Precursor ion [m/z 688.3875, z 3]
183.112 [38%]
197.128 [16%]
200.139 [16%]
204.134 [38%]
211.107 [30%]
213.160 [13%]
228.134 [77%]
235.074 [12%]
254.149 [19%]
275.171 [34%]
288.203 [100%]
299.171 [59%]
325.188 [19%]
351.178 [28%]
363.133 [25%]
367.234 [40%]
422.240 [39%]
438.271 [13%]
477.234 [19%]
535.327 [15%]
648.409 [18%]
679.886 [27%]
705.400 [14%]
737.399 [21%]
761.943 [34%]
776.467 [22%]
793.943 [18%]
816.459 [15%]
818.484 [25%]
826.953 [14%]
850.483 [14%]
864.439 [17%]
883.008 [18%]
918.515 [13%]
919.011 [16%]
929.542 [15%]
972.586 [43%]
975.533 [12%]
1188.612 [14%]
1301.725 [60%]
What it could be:
1. LNAIVNHPTMPVQIIFAGK, probability 0.99
Molecular formula: C95H155N25O24S; Bonds covered: 12 of 18; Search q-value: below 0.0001; From protein: Glycogen phosphorylase family protein (CT1596, Q8KC30); Neutral mass: 2062.141 Da; Order not fixed by the main ion series: I4-H7, P8-M10, G18-K19
Labelled peaks:
228.134  b2
1301.725  y12
299.171  b3
972.586  y9
422.240  y4
204.134  y2
275.171  y3
211.107  b2-NH3
351.178  VNH internal
776.467  y7
325.188  PVQ internal
648.409  y6
919.011  y17(2+) isotope
197.128  PV internal
200.139  a2
535.327  y5
1188.612  b11
213.160  IV internal
438.271  y8(2+)
918.515  y17(2+)
975.533  y18(2+)

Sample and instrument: Sample origin: Chlorobaculum tepidum TLS. The sample: material: whole cell lysate; time: 40 hours post incubation. Digestion protease: trypsin. The fragmentation method was HCD.